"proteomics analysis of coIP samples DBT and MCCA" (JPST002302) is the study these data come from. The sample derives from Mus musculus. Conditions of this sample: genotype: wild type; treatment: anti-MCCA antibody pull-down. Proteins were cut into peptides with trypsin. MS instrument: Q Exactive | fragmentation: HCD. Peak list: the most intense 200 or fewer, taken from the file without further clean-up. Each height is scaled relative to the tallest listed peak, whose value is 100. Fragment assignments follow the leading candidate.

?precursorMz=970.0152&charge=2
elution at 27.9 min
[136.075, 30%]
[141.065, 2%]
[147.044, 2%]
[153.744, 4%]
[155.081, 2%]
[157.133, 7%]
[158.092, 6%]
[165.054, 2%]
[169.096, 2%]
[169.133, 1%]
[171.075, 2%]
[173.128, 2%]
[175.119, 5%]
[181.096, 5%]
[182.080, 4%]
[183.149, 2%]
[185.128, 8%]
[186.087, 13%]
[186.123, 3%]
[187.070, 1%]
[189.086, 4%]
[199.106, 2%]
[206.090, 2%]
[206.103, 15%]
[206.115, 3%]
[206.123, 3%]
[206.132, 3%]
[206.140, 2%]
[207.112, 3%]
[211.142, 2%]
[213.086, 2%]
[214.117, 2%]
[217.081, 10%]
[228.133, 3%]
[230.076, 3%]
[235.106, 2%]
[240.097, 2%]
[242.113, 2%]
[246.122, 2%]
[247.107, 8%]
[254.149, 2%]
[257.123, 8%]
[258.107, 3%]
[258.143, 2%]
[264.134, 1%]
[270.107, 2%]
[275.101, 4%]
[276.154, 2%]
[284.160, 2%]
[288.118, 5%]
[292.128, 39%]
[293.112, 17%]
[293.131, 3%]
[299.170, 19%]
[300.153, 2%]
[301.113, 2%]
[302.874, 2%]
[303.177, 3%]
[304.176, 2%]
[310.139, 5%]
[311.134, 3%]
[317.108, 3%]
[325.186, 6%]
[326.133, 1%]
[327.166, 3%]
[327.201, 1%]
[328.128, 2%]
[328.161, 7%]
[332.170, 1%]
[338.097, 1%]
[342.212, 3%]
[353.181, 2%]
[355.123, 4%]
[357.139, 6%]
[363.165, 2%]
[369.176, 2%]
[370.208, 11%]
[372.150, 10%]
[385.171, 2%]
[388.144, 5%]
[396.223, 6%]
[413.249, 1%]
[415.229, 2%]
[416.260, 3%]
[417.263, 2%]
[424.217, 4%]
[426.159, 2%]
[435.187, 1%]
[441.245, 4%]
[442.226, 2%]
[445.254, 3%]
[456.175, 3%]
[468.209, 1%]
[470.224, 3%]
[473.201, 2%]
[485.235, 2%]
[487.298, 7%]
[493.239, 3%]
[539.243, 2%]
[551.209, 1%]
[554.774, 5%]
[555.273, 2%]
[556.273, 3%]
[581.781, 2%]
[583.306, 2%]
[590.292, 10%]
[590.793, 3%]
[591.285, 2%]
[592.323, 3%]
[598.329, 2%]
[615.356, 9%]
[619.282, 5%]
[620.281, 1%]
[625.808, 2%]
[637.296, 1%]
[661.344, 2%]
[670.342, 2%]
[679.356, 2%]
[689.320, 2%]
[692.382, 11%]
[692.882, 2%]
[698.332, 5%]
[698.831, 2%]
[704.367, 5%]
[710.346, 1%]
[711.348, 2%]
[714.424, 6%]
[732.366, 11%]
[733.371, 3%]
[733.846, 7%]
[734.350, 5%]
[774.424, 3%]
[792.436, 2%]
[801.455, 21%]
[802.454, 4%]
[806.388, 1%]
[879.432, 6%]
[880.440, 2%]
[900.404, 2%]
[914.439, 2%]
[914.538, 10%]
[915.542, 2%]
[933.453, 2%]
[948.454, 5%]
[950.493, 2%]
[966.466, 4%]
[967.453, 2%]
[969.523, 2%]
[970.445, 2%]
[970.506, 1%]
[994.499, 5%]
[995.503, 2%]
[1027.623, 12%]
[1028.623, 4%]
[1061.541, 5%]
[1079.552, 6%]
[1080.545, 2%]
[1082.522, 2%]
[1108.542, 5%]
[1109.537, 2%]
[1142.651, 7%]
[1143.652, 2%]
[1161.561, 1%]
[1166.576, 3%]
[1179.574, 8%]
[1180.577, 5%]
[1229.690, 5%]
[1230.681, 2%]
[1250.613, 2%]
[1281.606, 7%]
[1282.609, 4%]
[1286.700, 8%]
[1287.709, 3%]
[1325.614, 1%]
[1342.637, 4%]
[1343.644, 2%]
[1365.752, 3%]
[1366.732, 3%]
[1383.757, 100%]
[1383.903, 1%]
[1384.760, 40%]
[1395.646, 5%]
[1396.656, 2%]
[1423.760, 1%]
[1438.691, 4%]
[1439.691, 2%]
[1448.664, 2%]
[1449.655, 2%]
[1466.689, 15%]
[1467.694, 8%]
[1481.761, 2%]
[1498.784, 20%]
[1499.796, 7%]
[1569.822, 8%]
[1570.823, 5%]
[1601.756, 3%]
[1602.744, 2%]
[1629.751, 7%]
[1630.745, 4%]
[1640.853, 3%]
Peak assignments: y1 at 175.119 | y2 at 303.177 | y3 at 416.260 | y4 at 487.298 | y5 at 615.356 | y6 at 714.424 | y7 at 801.455 | y8 at 914.538 | y9 at 1027.623 | y10 at 1142.651 | y11 at 1229.690 | y12 at 1286.700 | y13 at 1383.757 | y13++ at 692.382 | y14 at 1498.784 | y15 at 1569.822 | y16 at 1640.853 | b2 at 185.128 | b3 at 299.170 | b4 at 370.208 | b5 at 441.245 | b6 at 556.273 | b8 at 710.346 | y1-NH3 at 158.092 | y5-NH3 at 598.329 | y13-H2O at 1365.752 | y13-NH3 at 1366.732 | y14-NH3 at 1481.761 | b4-NH3 at 353.181 | b5-NH3 at 424.217 | b6-NH3 at 539.243 | a2 at 157.133 | a4 at 342.212 | a5 at 413.249 | int. PG at 155.081 | int. NA at 186.087 | int. AD at 187.070 | int. DP at 213.086 | int. LN at 228.133 | int. PGS at 242.113 | int. NAA at 257.123 | int. AAD at 258.107 | int. DPG at 270.107 | int. DPGS at 357.139 | int. NAAD at 372.150 | int. PGSDL at 470.224 | int. PGSDLL at 583.306 | y3 isotope at 417.263 | y13++ isotope at 692.882 | y7 isotope at 802.454 | y8 isotope at 915.542 | y9 isotope at 1028.623 | y10 isotope at 1143.652 | y12 isotope at 1287.709 | y13 isotope at 1384.760 | y14 isotope at 1499.796 | y15 isotope at 1570.823
Candidates:
1. ALNAADPGSDLLSVQALQR [99%]
Mods: none; Molecular formula: C82H139N25O29; Error: -0.6 ppm; Matched intensity: 46%; Bond coverage: 17 of 18; Protein: Spectrin alpha chain, erythrocytic 1 (Spta1, P08032); Position in protein: 1203-1221; Order taken from the database: A1-L2